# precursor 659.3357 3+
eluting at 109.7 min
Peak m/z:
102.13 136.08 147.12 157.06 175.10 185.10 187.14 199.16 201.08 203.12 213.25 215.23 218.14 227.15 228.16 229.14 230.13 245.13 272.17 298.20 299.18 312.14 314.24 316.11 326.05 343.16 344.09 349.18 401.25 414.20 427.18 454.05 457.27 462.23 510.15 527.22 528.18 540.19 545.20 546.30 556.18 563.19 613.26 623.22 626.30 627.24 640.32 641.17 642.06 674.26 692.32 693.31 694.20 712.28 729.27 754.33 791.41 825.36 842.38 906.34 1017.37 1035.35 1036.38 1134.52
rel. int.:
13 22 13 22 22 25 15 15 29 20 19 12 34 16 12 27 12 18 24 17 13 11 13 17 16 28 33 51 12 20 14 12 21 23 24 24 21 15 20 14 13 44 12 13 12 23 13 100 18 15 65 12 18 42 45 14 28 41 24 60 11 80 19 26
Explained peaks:
y9	1035.35
y6	692.32
y8	906.34
y3	349.18
b7	729.27
y5	563.19
b7-17	712.28
b8-17	825.36
y2	218.14
y2-17	201.08
y7	791.41
y10	1134.52
b2-18	185.10
b8	842.38
y4	462.23
y3^2+ or a2	175.10
b5	545.20
b2	203.12
y9 13C	1036.38
b3	316.11
y1	147.12
b6-18	640.32
y6 13C	693.31
Proposed sequence: SDLDNLALVEDVETIMAK (99%)
Modifications: none
Error: +1.7 ppm
Intensity explained: 49%
Bond coverage: 14 of 17
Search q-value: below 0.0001
Protein: Uncharacterized protein (SPN3US_0078, G5DEH1)
Position in protein: 340-357
Protein's organism: Salmonella phage
Neutral mass: 1974.985 Da

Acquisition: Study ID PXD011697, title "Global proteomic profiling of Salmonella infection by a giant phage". Sampled organism(s): Salmonella phage SPN3US. The sample: material: cells; medium: M9CA medium with glucose. Peptides were produced with trypsin as the protease. Source instrument: Orbitrap Fusion Lumos. Fragment m/z values are accurate only to about 0.5.